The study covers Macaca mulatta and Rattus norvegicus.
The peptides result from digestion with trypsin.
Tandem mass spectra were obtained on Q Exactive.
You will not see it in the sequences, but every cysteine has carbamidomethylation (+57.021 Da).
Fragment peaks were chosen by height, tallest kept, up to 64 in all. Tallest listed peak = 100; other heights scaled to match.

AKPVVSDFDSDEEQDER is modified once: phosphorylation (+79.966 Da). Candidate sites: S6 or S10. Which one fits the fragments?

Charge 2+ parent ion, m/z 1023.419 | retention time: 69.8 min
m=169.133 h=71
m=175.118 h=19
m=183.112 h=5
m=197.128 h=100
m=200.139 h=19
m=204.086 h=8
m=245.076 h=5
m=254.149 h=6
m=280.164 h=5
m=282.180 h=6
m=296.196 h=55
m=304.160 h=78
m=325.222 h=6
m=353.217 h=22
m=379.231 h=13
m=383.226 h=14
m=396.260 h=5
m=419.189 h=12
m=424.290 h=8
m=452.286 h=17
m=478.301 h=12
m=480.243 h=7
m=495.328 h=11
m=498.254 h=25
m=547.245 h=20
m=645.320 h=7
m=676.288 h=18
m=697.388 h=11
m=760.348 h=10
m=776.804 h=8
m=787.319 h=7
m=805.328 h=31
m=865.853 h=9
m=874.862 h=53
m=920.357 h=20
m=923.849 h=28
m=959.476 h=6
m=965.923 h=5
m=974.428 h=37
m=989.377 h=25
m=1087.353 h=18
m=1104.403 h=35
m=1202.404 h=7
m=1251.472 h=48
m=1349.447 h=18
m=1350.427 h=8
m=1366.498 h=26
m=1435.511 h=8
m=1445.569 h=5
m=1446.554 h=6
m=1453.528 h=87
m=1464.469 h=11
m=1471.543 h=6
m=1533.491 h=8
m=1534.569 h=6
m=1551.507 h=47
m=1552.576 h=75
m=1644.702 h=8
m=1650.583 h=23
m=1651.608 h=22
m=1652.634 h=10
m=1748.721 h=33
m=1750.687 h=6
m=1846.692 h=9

Looking at b(7) at 697.388, y(8) at 1087.353 and y(10) at 1349.447, the match is with S10, not with S6. Localized to S10: AKPVVSDFDS[+79.9663]DEEQDER.

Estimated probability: 99%
Ion assignments: 169.133 PV-28 internal | 175.118 y(1) | 183.112 b(2)-17 | 197.128 PV internal | 200.139 b(2) | 245.076 DE internal | 280.164 b(3)-17 | 296.196 PVV internal | 304.160 y(2) | 325.222 KPV internal | 379.231 b(4)-17 | 383.226 PVVS internal | 396.260 b(4) | 419.189 y(3) | 424.290 KPVV internal | 478.301 b(5)-17 | 480.243 b(9)^2 | 495.328 b(5) | 498.254 PVVSD internal | 547.245 y(4) | 645.320 PVVSDF internal | 676.288 y(5) | 697.388 b(7) | 776.804 y(13)-98^2 | 787.319 y(6)-18 | 805.328 y(6) | 874.862 y(15)-98^2 | 920.357 y(7) | 923.849 y(15)^2 | 959.476 b(9) | 974.428 parent-98^2 | 989.377 y(8)-98 | 1087.353 y(8) | 1104.403 y(9)-98 | 1251.472 y(10)-98 | 1349.447 y(10) | 1366.498 y(11)-98 | 1453.528 y(12)-98 | 1464.469 y(11) | 1533.491 y(12)-18 | 1551.507 y(12) | 1644.702 b(15)-98 | 1650.583 y(13) | 1748.721 y(15)-98 | 1846.692 y(15)